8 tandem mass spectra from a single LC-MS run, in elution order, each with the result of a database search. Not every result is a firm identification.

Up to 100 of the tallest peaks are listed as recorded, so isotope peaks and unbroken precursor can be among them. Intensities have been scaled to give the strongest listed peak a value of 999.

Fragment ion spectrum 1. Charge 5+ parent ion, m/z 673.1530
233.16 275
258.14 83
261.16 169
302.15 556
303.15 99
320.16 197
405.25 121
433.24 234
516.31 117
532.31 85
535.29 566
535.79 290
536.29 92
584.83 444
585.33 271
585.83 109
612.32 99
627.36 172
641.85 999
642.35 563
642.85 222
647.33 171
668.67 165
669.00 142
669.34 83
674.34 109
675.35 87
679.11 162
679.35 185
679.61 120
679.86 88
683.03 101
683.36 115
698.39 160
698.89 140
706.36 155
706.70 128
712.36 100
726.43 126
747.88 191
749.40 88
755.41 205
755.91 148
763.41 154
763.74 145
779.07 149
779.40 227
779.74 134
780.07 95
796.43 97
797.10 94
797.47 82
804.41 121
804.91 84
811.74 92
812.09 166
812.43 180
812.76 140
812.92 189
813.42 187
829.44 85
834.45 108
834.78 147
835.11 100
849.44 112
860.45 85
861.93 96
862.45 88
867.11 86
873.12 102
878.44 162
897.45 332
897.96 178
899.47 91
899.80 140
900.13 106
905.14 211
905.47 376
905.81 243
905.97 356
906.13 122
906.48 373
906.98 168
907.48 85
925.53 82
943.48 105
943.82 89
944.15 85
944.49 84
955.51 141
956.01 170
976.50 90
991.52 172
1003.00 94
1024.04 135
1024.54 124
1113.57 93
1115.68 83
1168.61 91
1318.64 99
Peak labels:
ion	m/z
int(FI-CO)	233.16
int(FI)	261.16
b3-H2O+	302.15
b3-H2O+ isotope	303.15
b3+	320.16
a4+	405.25
b4+	433.24
y4+	516.31
b5+	532.31
y9++	535.29
y9++ isotope	535.79
y9++ 2nd isotope	536.29
y10++	584.83
y10++ isotope	585.33
y10++ 2nd isotope	585.83
y11++	641.85
y11++ isotope	642.35
y11++ 2nd isotope	642.85
b6+	647.33
y18+++	683.03
y18+++ isotope	683.36
y12++	698.39
y12++ isotope	698.89
y13++	755.41
y13++ isotope	755.91
y20+++	763.41
y20+++ isotope	763.74
y21+++	796.43
y14-NH3++	804.41
y14-NH3++ isotope	804.91
y22+++	834.45
y22+++ isotope	834.78
y22+++ 2nd isotope	835.11
y15++	862.45
y16-NH3++	897.45
y16-NH3++ isotope	897.96
y24+++	905.14
y24+++ isotope	905.47
y24+++ 2nd isotope	905.81
y25+++	943.48
y25+++ isotope	943.82
y25+++ 2nd isotope	944.15
y25+++ 3rd isotope	944.49
y17++	955.51
y17++ isotope	956.01
y26+++	976.50
y18++	1024.04
y18++ isotope	1024.54
Proposed peptide: ATFIVDPDNVIQHVSVN(+0.98)NLNVGRNPEEVLR with an M+2 precursor
Confidence: very likely, 85%
Modifications: deamidation on N17
Bond coverage: 16 of 29

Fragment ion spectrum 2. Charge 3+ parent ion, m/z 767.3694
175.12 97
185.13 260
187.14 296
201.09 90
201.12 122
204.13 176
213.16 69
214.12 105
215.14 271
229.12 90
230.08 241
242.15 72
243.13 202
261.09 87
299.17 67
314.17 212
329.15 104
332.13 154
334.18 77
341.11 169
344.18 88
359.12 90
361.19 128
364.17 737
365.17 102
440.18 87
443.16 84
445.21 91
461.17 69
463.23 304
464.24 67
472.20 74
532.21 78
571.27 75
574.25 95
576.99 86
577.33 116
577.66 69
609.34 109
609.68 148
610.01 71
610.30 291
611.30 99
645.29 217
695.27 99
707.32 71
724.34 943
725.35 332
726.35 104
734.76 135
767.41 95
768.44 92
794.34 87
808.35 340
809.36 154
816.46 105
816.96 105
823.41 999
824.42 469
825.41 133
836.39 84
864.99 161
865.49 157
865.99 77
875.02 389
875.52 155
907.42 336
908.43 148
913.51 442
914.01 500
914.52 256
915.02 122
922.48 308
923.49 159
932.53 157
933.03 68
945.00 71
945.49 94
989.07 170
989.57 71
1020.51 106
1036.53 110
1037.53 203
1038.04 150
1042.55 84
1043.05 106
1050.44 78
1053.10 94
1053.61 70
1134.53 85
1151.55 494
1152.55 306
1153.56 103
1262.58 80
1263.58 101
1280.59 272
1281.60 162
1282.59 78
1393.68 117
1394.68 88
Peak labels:
ion	m/z
b2+	185.13
int(AE)	201.09
y2+	204.13
int(VL)	213.16
int(NV)	214.12
int(LE-CO)	215.14
int(N(+0.98)N)	230.08
int(LE)	243.13
int(EM)	261.09
b3+	314.17
int(N(+0.98)NV)	329.15
int(AEM)	332.13
int(AYV)	334.18
int(EN(+0.98)N-H2O)	341.11
int(EN(+0.98)N)	359.12
int(VNF)	361.19
y3+	364.17
y3+ isotope	365.17
b4+	445.21
int(AEME)	461.17
y4+	463.23
y4+ isotope	464.24
int(LEN(+0.98)N)	472.20
b5+	574.25
y5+	610.30
y5+ isotope	611.30
b6+	645.29
y6-NH3+	707.32
y6+	724.34
y6+ isotope	725.35
y6+ 2nd isotope	726.35
b7+	808.35
b7+ isotope	809.36
y7+	823.41
y7+ isotope	824.42
y7+ 2nd isotope	825.41
b8+	907.42
b8+ isotope	908.43
y8+	922.48
y8+ isotope	923.49
b9+	1020.51
y9+	1036.53
y10-NH3+	1134.53
y10+	1151.55
y10+ isotope	1152.55
y10+ 2nd isotope	1153.56
y11-H2O+	1262.58
y11-NH3+	1263.58
y11+	1280.59
y11+ isotope	1281.60
y11+ 2nd isotope	1282.59
y12+	1393.68
y12+ isotope	1394.68
Proposed peptide: LAEMEAYVLEN(+0.98)NVVNFVC(+57.02)GK
Confidence: very likely, 90%
Other candidates: LAEMEAYVLENN(+0.98)VVNFVC(+57.02)GK (long shot, 10%)
Modifications: deamidation on N11 and carbamidomethylation on C18
Precursor mass error: -0.0 ppm
Bond coverage: 17 of 19
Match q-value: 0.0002

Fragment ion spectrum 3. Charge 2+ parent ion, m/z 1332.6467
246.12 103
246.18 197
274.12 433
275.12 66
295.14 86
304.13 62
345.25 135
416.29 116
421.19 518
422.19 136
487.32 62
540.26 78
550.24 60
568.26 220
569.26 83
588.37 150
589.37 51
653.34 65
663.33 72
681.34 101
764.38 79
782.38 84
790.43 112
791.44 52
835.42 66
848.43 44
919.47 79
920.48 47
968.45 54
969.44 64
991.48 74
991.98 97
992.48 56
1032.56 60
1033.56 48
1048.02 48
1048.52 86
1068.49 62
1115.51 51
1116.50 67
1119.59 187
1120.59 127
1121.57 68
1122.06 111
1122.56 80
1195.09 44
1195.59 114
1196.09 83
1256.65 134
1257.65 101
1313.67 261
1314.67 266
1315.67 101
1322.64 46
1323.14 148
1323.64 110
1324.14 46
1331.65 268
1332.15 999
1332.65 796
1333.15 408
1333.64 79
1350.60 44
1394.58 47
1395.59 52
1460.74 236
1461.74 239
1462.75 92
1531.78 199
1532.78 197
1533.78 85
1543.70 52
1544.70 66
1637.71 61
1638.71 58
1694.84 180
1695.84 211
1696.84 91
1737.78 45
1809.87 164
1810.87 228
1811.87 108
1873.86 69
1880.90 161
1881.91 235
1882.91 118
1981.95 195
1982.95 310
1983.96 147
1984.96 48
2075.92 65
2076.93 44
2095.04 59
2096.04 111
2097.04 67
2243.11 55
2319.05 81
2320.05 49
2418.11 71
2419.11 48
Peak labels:
ion	m/z
a2+	246.12
y2+	246.18
b2+	274.12
b2+ isotope	275.12
int(FF)	295.14
y3+	345.25
y4+	416.29
b3+	421.19
b3+ isotope	422.19
y5+	487.32
a4+	540.26
b4-H2O+	550.24
b4+	568.26
b4+ isotope	569.26
y6+	588.37
y6+ isotope	589.37
a5+	653.34
b5-H2O+	663.33
b5+	681.34
b6-H2O+	764.38
b6+	782.38
y8+	790.43
y8+ isotope	791.44
b7-H2O+	835.42
y9+	919.47
y9+ isotope	920.48
b8+	968.45
y19++	991.48
y19++ isotope	991.98
y19++ 2nd isotope	992.48
y10+	1032.56
y10+ isotope	1033.56
y20++	1048.02
y20++ isotope	1048.52
y11+	1119.59
y11+ isotope	1120.59
y22++	1195.09
y22++ isotope	1195.59
y22++ 2nd isotope	1196.09
y12+	1256.65
y12+ isotope	1257.65
y13+	1313.67
y13+ isotope	1314.67
y13+ 2nd isotope	1315.67
precursor-H2O++	1322.64
precursor-NH3++	1323.14
precursor-NH3++ isotope	1323.64
precursor-NH3++ 2nd isotope	1324.14
precursor++	1331.65
precursor++ isotope	1332.15
precursor++ 2nd isotope	1332.65
precursor++ 3rd isotope	1333.15
y14+	1460.74
y14+ isotope	1461.74
y14+ 2nd isotope	1462.75
y15+	1531.78
y15+ isotope	1532.78
y15+ 2nd isotope	1533.78
b13+	1543.70
b13+ isotope	1544.70
y16+	1694.84
y16+ isotope	1695.84
y16+ 2nd isotope	1696.84
y17+	1809.87
y17+ isotope	1810.87
y17+ 2nd isotope	1811.87
y18+	1880.90
y18+ isotope	1881.91
y18+ 2nd isotope	1882.91
y19+	1981.95
y19+ isotope	1982.95
y19+ 2nd isotope	1983.96
y19+ 3rd isotope	1984.96
y20+	2095.04
y20+ isotope	2096.04
y20+ 2nd isotope	2097.04
Proposed peptide: SWFFLTADYAFGHSLESDTAAVVK with an M+2 precursor
Confidence: near certain, 99%
Modifications: none
Bond coverage: 20 of 23
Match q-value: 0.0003

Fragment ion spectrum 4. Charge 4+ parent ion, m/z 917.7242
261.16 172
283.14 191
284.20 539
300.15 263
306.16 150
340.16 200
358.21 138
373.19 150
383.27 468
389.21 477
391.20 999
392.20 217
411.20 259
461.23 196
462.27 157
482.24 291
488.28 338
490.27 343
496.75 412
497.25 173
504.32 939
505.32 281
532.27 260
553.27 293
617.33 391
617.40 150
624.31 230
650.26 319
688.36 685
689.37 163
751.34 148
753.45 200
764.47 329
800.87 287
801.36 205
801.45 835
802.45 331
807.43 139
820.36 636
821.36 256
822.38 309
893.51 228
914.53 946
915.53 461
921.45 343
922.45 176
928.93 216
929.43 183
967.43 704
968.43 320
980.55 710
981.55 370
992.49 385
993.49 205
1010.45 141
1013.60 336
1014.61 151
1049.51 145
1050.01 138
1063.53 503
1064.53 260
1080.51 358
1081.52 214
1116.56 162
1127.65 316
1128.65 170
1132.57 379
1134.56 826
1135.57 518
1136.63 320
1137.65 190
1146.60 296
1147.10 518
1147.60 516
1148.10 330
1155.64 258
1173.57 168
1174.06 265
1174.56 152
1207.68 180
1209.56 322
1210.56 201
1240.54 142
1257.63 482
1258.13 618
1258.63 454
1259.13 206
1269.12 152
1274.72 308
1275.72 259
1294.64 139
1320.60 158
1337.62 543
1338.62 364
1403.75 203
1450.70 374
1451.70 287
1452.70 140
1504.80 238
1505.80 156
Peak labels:
ion	m/z
b3-H2O+	373.19
b3+	391.20
b3+ isotope	392.20
a4+	462.27
b4+	490.27
y4+	504.32
y4+ isotope	505.32
y5+	617.40
y6+	764.47
y7+	893.51
y8+	980.55
y8+ isotope	981.55
y10+	1136.63
b24++	1173.57
b24++ isotope	1174.06
b24++ 2nd isotope	1174.56
y11+	1207.68
Proposed peptide: INYVPFQGGGEASASIM(+15.99)GGHVTVGIAGVSEFLPFIK with an M+2 precursor
Confidence: very likely, 85%
Other candidates: INYVP(+15.99)FQGGGEASASIMGGHVTVGIAGVSEFLPFIK with an M+2 precursor (long shot, 5%)
Modifications: oxidation on M17
Bond coverage: 10 of 35
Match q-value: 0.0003

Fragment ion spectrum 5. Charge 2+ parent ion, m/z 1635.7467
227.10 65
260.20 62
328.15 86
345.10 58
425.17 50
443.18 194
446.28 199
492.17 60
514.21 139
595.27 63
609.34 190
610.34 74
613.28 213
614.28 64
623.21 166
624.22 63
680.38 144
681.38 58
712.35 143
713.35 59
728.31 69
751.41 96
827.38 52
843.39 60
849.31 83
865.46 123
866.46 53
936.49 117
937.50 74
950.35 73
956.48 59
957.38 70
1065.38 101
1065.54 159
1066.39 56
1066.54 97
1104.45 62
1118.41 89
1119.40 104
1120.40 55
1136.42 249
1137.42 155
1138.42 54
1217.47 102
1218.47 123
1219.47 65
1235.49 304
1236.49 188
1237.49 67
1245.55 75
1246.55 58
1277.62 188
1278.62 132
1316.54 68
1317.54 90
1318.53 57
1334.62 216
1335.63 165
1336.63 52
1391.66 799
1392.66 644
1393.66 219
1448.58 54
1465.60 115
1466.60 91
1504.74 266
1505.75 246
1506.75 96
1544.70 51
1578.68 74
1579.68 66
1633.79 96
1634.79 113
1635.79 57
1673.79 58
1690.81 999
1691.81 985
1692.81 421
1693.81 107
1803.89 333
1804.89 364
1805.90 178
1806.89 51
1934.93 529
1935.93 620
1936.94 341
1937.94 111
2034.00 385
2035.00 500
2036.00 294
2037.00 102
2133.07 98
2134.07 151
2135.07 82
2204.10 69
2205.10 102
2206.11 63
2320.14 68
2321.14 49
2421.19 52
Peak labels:
ion	m/z
int(PE)	227.10
y2+	260.20
int(PET)	328.15
int(NDD)	345.10
int(DPET)	443.18
y3+	446.28
int(FNDD)	492.17
int(PETDA)	514.21
y4+	609.34
y4+ isotope	610.34
int(PETDAV)	613.28
int(PETDAV) isotope	614.28
b5+	623.21
b5+ isotope	624.22
y5+	680.38
y5+ isotope	681.38
y6+	751.41
b7+	849.31
y7+	865.46
y7+ isotope	866.46
y8+	936.49
y8+ isotope	937.50
b8+	950.35
b9+	1065.38
y9+	1065.54
b9+ isotope	1066.39
y9+ isotope	1066.54
b10-H2O+	1118.41
b10-NH3+	1119.40
b10-NH3+ isotope	1120.40
b10+	1136.42
b10+ isotope	1137.42
b10+ 2nd isotope	1138.42
b11-H2O+	1217.47
b11-NH3+	1218.47
b11-NH3+ isotope	1219.47
b11+	1235.49
b11+ isotope	1236.49
b11+ 2nd isotope	1237.49
y11+	1277.62
y11+ isotope	1278.62
b12-H2O+	1316.54
b12-NH3+	1317.54
b12-NH3+ isotope	1318.53
y13+	1391.66
y13+ isotope	1392.66
y13+ 2nd isotope	1393.66
b13-NH3+	1448.58
b13+	1465.60
b13+ isotope	1466.60
y14+	1504.74
y14+ isotope	1505.75
y14+ 2nd isotope	1506.75
b14+	1578.68
b14+ isotope	1579.68
y15+	1633.79
y15+ isotope	1634.79
y15+ 2nd isotope	1635.79
y16-NH3+	1673.79
y16+	1690.81
y16+ isotope	1691.81
y16+ 2nd isotope	1692.81
y16+ 3rd isotope	1693.81
y17+	1803.89
y17+ isotope	1804.89
y17+ 2nd isotope	1805.90
y17+ 3rd isotope	1806.89
y18+	1934.93
y18+ isotope	1935.93
y18+ 2nd isotope	1936.94
y18+ 3rd isotope	1937.94
y19+	2034.00
y19+ isotope	2035.00
y19+ 2nd isotope	2036.00
y19+ 3rd isotope	2037.00
y20+	2133.07
y20+ isotope	2134.07
y20+ 2nd isotope	2135.07
y21+	2204.10
y21+ isotope	2205.10
y21+ 2nd isotope	2206.11
Proposed peptide: MFNDDPETDAVVMIGEIGGPDEANAAYWIK with an M+2 precursor
Confidence: near certain, 99%
Modifications: none
Bond coverage: 21 of 29
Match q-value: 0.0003

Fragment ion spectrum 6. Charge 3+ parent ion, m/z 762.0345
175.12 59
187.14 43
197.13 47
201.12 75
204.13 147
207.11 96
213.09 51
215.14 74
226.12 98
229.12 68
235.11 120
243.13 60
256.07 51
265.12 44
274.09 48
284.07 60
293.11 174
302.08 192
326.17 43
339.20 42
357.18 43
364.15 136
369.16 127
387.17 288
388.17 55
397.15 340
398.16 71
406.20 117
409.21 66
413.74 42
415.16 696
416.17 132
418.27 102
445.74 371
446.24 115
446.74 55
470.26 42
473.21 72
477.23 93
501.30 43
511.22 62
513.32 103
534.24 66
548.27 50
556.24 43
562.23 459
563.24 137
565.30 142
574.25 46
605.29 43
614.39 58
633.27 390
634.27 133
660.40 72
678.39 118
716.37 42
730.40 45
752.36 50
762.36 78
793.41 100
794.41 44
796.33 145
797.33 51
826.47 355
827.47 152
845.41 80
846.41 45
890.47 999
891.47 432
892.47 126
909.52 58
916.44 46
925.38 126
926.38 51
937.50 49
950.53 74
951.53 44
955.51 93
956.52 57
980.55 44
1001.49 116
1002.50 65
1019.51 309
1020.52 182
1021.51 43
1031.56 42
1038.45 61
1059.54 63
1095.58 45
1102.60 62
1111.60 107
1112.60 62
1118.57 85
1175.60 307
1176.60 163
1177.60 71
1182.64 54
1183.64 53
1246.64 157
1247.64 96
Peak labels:
ion	m/z
int(TL-CO)	187.14
int(TL-H2O)	197.13
y4-NH3++	201.12
y2+	204.13
int(AY-CO)	207.11
int(PD)	213.09
int(TL)	215.14
int(VE)	229.12
int(AY)	235.11
int(EL)	243.13
int(YE-CO)	265.12
a3+	274.09
b3-H2O+	284.07
int(YE)	293.11
b3+	302.08
int(VEP)	326.17
int(AGVE)	357.18
int(AYE)	364.15
a4+	387.17
a4+ isotope	388.17
b4-H2O+	397.15
b4-H2O+ isotope	398.16
int(YEL)	406.20
y8-CH4SO++	413.74
b4+	415.16
b4+ isotope	416.17
y4+	418.27
y8++	445.74
y8++ isotope	446.24
y8++ 2nd isotope	446.74
int(PDIM(+15.99))	473.21
int(AYEL)	477.23
y5-CH4SO+	501.30
int(FAYE)	511.22
a5+	534.24
y5-NH3+	548.27
b5+	562.23
b5+ isotope	563.24
y5+	565.30
int(PDIM(+15.99)T)	574.25
y6-CH4SO+	614.39
b6+	633.27
b6+ isotope	634.27
y6+	678.39
y7+	793.41
y7+ isotope	794.41
b7+	796.33
b7+ isotope	797.33
y8-CH4SO+	826.47
y8-CH4SO+ isotope	827.47
y8+	890.47
y8+ isotope	891.47
y8+ 2nd isotope	892.47
b8+	925.38
b8+ isotope	926.38
y9-CH4SO+	955.51
y9-CH4SO+ isotope	956.52
y9-H2O+	1001.49
y9-H2O+ isotope	1002.50
y9+	1019.51
y9+ isotope	1020.52
b9+	1038.45
y11-CH4SO+	1111.60
y11-CH4SO+ isotope	1112.60
y10+	1118.57
y11+	1175.60
y11+ isotope	1176.60
y11+ 2nd isotope	1177.60
y12-CH4SO+	1182.64
y12-CH4SO+ isotope	1183.64
y12+	1246.64
y12+ isotope	1247.64
Proposed peptide: C(+39.99)GTLFAYELAGVEPDIM(+15.99)TLGK
Confidence: likely, 70%

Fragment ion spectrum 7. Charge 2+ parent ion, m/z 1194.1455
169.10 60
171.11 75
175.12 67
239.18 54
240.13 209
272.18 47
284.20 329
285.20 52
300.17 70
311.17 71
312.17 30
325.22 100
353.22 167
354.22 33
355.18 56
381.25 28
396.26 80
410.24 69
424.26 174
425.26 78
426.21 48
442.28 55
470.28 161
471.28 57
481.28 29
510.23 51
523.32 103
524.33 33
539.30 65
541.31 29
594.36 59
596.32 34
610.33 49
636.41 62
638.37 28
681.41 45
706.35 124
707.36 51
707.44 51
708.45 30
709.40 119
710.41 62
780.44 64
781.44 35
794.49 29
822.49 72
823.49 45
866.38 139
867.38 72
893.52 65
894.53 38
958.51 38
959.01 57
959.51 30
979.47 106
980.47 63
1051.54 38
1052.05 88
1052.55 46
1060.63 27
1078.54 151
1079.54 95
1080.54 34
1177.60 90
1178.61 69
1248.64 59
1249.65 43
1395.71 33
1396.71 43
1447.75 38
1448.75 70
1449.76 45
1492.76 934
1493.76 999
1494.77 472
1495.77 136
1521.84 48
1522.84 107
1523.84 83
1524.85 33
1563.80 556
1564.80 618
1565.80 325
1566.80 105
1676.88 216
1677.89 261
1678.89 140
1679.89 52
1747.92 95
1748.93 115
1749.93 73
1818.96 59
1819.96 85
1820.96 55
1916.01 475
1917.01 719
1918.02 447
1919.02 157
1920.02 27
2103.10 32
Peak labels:
ion	m/z
int(PA)	169.10
b2+	171.11
y1+	175.12
int(PAA)	240.13
int(IW-CO)	272.18
b3+	284.20
b3+ isotope	285.20
int(IW)	300.17
int(PAAI)	353.22
int(PAAI) isotope	354.22
int(WPA)	355.18
int(PAAIA)	424.26
int(PAAIA) isotope	425.26
int(WPAA)	426.21
a4+	442.28
b4+	470.28
b4+ isotope	471.28
y4+	510.23
b6+	638.37
a7+	681.41
y6+	706.35
y6+ isotope	707.36
b7+	709.40
b7+ isotope	710.41
a8+	794.49
b8+	822.49
b8+ isotope	823.49
y7+	866.38
y7+ isotope	867.38
b9+	893.52
b9+ isotope	894.53
y18++	958.51
y18++ isotope	959.01
y18++ 2nd isotope	959.51
y8+	979.47
y8+ isotope	980.47
y19++	1051.54
y19++ isotope	1052.05
y19++ 2nd isotope	1052.55
y9+	1078.54
y9+ isotope	1079.54
y9+ 2nd isotope	1080.54
y10+	1177.60
y10+ isotope	1178.61
y11+	1248.64
y11+ isotope	1249.65
y12+	1395.71
y12+ isotope	1396.71
y13+	1492.76
y13+ isotope	1493.76
y13+ 2nd isotope	1494.77
y13+ 3rd isotope	1495.77
y14+	1563.80
y14+ isotope	1564.80
y14+ 2nd isotope	1565.80
y14+ 3rd isotope	1566.80
y15+	1676.88
y15+ isotope	1677.89
y15+ 2nd isotope	1678.89
y15+ 3rd isotope	1679.89
y16+	1747.92
y16+ isotope	1748.93
y16+ 2nd isotope	1749.93
y17+	1818.96
y17+ isotope	1819.96
y17+ 2nd isotope	1820.96
y18+	1916.01
y18+ isotope	1917.01
y18+ 2nd isotope	1918.02
y18+ 3rd isotope	1919.02
Proposed peptide: GIIWPAAIAPFAVVIC(+57.02)PVGYDR with an M+2 precursor
Confidence: near certain, 99%
Modifications: carbamidomethylation on C16
Bond coverage: 17 of 21
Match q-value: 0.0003

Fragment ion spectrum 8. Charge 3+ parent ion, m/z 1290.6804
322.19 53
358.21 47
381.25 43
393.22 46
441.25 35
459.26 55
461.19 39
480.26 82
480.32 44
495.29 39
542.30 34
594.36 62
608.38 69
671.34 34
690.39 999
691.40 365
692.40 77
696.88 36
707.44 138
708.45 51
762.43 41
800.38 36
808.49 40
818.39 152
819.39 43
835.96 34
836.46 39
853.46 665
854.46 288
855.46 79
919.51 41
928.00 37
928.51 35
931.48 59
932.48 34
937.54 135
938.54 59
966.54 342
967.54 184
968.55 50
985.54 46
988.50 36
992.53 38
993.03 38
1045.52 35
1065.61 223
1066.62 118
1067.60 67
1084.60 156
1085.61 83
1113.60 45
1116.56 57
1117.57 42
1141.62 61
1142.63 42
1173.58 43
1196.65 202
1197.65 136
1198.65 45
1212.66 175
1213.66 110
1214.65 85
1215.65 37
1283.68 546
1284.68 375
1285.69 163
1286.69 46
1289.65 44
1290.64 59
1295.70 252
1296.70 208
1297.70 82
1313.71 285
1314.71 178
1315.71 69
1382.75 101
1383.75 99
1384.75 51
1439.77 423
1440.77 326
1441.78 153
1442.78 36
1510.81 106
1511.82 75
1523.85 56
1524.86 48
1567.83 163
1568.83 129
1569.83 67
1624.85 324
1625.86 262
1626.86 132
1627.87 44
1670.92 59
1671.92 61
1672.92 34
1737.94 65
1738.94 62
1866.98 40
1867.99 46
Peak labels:
ion	m/z
y2+	322.19
int(PLF)	358.21
int(PVLA)	381.25
y3+	393.22
int(TPLF)	459.26
int(TTEE)	461.19
y4+	480.26
b5+	480.32
int(PVLAN)	495.29
b6+	594.36
int(PVLANI)	608.38
y6+	690.39
y6+ isotope	691.40
y6+ 2nd isotope	692.40
b7+	707.44
b7+ isotope	708.45
b8+	808.49
y7+	853.46
y7+ isotope	854.46
y7+ 2nd isotope	855.46
b9+	937.54
b9+ isotope	938.54
y8+	966.54
y8+ isotope	967.54
y8+ 2nd isotope	968.55
y9+	1065.61
y9+ isotope	1066.62
b10+	1084.60
b10+ isotope	1085.61
b11+	1141.62
b11+ isotope	1142.63
y10+	1196.65
y10+ isotope	1197.65
y10+ 2nd isotope	1198.65
b12+	1212.66
b12+ isotope	1213.66
y11+	1283.68
y11+ isotope	1284.68
y11+ 2nd isotope	1285.69
y11+ 3rd isotope	1286.69
b13-H2O+	1295.70
b13-H2O+ isotope	1296.70
b13-H2O+ 2nd isotope	1297.70
b13+	1313.71
b13+ isotope	1314.71
b13+ 2nd isotope	1315.71
y12+	1382.75
y12+ isotope	1383.75
y12+ 2nd isotope	1384.75
y13+	1439.77
y13+ isotope	1440.77
y13+ 2nd isotope	1441.78
y13+ 3rd isotope	1442.78
y14+	1510.81
y14+ isotope	1511.82
b15+	1523.85
b15+ isotope	1524.86
y15+	1567.83
y15+ isotope	1568.83
y15+ 2nd isotope	1569.83
y16+	1624.85
y16+ isotope	1625.86
y16+ 2nd isotope	1626.86
y16+ 3rd isotope	1627.87
b16+	1670.92
b16+ isotope	1671.92
b16+ 2nd isotope	1672.92
y17+	1737.94
y17+ isotope	1738.94
y18+	1866.98
y18+ isotope	1867.99
Proposed peptide: VPVLANITEFGATPLFTTEELGGAGVSMVLYPLSAFR with an M+2 precursor
Confidence: near certain, 99%
Modifications: none
Bond coverage: 27 of 36
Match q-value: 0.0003

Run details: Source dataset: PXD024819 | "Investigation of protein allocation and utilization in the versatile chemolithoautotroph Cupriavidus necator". Source species: Cupriavidus necator H16. The protease here was trypsin. Spectra were acquired by HCD fragmentation; the instrument was Q Exactive HF.